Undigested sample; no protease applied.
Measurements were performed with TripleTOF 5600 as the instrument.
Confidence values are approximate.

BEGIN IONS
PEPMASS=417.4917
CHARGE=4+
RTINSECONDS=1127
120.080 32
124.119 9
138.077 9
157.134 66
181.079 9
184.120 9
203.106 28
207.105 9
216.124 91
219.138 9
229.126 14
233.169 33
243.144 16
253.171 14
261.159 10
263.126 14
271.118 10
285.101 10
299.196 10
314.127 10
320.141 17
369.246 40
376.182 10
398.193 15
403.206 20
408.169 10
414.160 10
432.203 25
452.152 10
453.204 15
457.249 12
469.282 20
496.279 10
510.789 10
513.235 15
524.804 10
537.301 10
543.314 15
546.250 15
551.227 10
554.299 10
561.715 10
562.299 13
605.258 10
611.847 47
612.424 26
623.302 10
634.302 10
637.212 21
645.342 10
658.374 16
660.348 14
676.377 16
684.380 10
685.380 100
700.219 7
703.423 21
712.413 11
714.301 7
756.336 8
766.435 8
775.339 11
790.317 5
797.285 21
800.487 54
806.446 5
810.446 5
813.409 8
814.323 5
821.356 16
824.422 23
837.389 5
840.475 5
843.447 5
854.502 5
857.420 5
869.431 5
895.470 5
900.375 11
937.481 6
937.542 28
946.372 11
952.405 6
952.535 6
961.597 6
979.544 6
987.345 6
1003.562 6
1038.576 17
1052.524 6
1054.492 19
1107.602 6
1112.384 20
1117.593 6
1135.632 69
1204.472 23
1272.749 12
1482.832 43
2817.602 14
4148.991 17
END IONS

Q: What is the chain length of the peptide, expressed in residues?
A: 15 residues long.

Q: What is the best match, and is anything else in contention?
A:
1) IAIFSPTHGMVIRKP (0.99)

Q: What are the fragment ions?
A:
- 120.08: immonium F
- 157.13: a2
- 457.25: y12+++
- 469.28: y8++
- 510.79: y9-H2O++
- 611.85: y11++
- 612.42: y5
- 623.30: int(PTHGMV)
- 676.38: y12-H2O++
- 685.38: y12++
- 712.41: b7-H2O
- 800.49: y7
- 937.54: y8
- 1038.58: y9
- 1135.63: y10
- 1482.83: y13

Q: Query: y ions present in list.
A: y5, y7, y8, y9, y10, y11, y12 and y13.